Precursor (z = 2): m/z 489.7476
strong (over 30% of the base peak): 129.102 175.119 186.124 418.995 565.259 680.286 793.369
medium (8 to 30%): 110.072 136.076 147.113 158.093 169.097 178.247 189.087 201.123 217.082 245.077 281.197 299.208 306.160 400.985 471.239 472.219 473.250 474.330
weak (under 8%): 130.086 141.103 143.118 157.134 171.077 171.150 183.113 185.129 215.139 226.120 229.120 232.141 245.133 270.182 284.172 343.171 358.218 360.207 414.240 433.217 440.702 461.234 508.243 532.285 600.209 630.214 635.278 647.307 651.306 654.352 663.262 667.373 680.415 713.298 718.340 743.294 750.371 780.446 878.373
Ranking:
- GKLN[Deamidated]GMAMR 0.99
Modifications: deamidation on N4 | Elemental formula: C39H71N13O12S2 | Precursor error: +2.0 ppm | Intensity explained: 46% | Bond coverage: 6 of 8 | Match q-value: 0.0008 | Protein match: Glyceraldehyde-3-phosphate dehydrogenase (Moth_0262, Q2RLU2) | Position in protein: 225-233 | Protein's organism: Moorella thermoacetica | Neutral mass: 977.481 Da
Peak identities: y7 (793.369); y6 (680.286); y5 (565.259); b2 (186.124); y1 (175.119); b3-H2O (281.197); LN[Deamidated]-CO internal (201.123); b3 (299.208); y2 (306.160); y1-NH3 (158.093); b2-NH3 (169.097); LN[Deamidated] internal (229.120); y8^2 (461.234); y6-NH3 (663.262)

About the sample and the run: The analysed material came from Moorella thermoacetica ATCC 39073. Recorded for this sample: strain: ATCC 39073. Peptides were generated by digestion with trypsin. Instrument and fragmentation method: Orbitrap Fusion Lumos, HCD.